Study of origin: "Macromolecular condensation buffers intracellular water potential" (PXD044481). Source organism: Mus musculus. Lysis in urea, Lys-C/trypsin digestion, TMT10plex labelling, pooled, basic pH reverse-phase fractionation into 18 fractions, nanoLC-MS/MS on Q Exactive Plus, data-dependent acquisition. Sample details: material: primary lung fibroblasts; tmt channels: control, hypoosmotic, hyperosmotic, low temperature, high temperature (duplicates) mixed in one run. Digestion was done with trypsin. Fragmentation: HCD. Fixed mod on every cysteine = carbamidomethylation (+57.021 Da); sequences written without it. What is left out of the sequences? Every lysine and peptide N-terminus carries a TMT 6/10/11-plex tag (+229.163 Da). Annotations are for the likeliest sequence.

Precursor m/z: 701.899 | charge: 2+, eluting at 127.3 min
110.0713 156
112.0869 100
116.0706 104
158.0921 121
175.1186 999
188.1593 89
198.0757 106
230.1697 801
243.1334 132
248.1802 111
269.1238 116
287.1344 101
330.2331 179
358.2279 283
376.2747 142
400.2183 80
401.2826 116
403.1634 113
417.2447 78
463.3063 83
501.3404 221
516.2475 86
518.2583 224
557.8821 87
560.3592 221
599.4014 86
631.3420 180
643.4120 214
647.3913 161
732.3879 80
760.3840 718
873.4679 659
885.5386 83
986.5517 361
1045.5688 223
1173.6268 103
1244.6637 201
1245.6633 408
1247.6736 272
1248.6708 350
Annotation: 112.0869 (immonium R-NH3), 158.0921 (y1-NH3), 175.1186 (y1), 230.1697 (cleaved tag), 243.1334 (internal LE), 287.1344 (y2-NH3), 330.2331 (a1), 358.2279 (b1), 400.2183 (y3-NH3), 403.1634 (internal CLE), 417.2447 (y3), 516.2475 (internal CLEL), 518.2583 (b2), 631.3420 (b3), 643.4120 (y5), 732.3879 (a4), 760.3840 (b4), 873.4679 (b5), 885.5386 (y7), 986.5517 (b6), 1045.5688 (y8)
Best match: QCLELLLER (secure, 99%)
Calculated mass: 1401.7853 Da
Protein's organism: Mus musculus
Observed mass: 1401.783 Da
Order not shown by the fragments: L7-E8